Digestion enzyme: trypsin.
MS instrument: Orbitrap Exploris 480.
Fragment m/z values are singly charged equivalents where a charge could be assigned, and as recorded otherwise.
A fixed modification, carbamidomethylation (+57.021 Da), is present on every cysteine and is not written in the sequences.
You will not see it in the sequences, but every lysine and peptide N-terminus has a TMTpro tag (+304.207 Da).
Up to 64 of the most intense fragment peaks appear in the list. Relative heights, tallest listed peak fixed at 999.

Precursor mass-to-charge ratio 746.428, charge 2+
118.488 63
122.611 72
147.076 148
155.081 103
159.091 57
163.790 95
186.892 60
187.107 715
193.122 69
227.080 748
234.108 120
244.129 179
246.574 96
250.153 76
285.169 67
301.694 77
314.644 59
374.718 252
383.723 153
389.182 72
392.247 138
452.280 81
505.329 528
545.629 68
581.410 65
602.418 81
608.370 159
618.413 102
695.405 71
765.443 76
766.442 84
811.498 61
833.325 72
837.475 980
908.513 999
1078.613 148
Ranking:
* FGVSAAAVAVAGPA | confident, 99%
Calculated monoisotopic mass: 1490.8418 Da | Intensity explained: 50% | Bond coverage: 9 of 13 | Measured neutral mass: 1490.841 Da | Termini: one end was not made by the enzyme | Order not shown by the fragments: G2-V3, V8-A9, V10-A11, P13-A14
Interpreted peaks:
GP internal: 155.081
y2: 187.107
y3: 244.129
b1: 452.280
b3: 608.370
b4: 695.405
b5: 766.442
b6: 837.475
b7: 908.513
b9: 1078.613